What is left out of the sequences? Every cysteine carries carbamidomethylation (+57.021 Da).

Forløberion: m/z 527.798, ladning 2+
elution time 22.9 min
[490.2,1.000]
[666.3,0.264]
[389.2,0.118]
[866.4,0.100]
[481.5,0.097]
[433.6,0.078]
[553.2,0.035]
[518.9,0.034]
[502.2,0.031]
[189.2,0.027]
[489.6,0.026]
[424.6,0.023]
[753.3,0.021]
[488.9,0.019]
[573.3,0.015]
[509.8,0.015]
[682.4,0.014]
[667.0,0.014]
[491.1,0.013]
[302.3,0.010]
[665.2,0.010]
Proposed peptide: QAPNAALSLLG (confidence 99%)
Elemental formula: C46H79N13O15 | Share of listed intensity explained: 32% | Protein match: Flagellin D (flaD, P0C6C6) | Location: 367-377 | Protein's organism: Vibrio cholerae
Ion assignments: y2 +LG 189.2; y4 +SL 389.2; y5 +L 502.2; b6 553.2; b7 +L 666.3; b8 +S 753.3; b9 +L 866.4; p-H2O++ 518.9

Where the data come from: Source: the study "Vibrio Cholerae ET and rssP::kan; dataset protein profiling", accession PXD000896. Material from Vibrio cholerae was analysed. Experimental condition: strain: N16961 (El Tor O1); material: culture supernatant; genotype: rssP::kan (rhombosortase VC1981 insertion mutant); medium: LB broth; fraction: gel segment 10. Peptides were produced with trypsin as the protease. Instrument = LTQ Orbitrap Velos. Fragment m/z values are accurate only to about 0.5.